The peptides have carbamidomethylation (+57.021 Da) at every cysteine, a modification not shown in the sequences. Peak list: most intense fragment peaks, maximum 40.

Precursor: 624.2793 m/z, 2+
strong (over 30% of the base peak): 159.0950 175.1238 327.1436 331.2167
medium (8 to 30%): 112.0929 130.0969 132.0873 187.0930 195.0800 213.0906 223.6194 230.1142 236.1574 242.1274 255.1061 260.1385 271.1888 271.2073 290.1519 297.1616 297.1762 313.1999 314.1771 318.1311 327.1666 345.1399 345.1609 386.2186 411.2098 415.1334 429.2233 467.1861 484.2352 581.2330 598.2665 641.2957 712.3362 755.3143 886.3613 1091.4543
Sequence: GTWMNPDDRR
P(correct): 90%
Lower-ranked matches: none close
Mods: none
Chemical formula: C51H78N18O17S
Calculated monoisotopic mass: 1246.5513 Da
Error: -5.8 ppm
Share of listed intensity explained: 30%
Bond coverage: 3 of 9
Neutral mass: 1246.544 Da
Ion assignments:
  175.1238 y1
  327.1436 b3-H2O
  331.2167 y2
  345.1609 b3
  429.2233 y3-NH3
  641.2957 y5-NH3
  755.3143 y6-NH3
  886.3613 y7-NH3

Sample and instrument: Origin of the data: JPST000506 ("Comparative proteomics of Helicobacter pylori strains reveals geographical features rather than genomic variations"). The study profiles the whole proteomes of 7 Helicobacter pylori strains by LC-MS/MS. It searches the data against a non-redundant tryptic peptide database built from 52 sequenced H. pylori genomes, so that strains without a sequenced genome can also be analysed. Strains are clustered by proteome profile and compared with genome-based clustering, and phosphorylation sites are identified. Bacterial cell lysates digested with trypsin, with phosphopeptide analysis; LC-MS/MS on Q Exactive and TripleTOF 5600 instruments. Experimental condition: organism: Helicobacter pylori. Digestion of the proteins employed trypsin.